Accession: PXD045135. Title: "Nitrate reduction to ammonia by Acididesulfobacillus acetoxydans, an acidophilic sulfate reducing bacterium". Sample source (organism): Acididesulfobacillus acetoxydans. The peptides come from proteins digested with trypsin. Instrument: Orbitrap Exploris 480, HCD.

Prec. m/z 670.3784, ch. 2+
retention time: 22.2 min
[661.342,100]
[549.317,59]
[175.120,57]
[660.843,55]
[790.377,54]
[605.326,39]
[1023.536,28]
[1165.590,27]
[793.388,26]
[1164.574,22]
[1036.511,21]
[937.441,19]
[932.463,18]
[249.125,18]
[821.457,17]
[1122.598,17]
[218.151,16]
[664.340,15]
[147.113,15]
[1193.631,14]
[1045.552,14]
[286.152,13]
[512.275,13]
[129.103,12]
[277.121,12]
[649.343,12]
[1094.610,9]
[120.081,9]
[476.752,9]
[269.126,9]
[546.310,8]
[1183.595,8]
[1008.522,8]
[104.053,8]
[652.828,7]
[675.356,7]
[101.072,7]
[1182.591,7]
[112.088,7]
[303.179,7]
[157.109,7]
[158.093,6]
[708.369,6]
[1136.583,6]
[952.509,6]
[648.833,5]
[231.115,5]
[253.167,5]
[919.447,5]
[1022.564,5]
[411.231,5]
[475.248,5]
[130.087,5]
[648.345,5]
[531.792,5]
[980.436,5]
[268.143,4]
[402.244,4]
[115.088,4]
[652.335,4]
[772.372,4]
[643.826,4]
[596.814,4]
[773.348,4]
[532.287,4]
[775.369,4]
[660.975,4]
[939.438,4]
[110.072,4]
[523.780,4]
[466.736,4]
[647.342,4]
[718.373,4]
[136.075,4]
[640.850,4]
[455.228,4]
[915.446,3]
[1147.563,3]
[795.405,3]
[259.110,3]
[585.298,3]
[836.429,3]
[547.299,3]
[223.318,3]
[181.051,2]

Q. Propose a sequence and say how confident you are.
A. RPVPEELMAVAK
Match probability: 99%

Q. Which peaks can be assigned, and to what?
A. Imm-M 104.053, Imm-R-NH3 112.088, y1-H2O 129.103, y1-NH3 130.087, y1 147.113, y2 218.151, b7++ 411.231, b8++ 476.752, b9++ 512.275, b6 708.369, b7 821.457, b9 1023.536, a10 1094.610, b10 1122.598, b11 1193.631
Further peaks fit a co-eluting peptide: EFLREDFVQR [z=2] - y1 175.120, b2 277.121, y2 303.179, b4 546.310, y4 549.317, y5 664.340, b6 790.377, y6 793.388, b7 937.441, b8 1036.511, b9 1164.574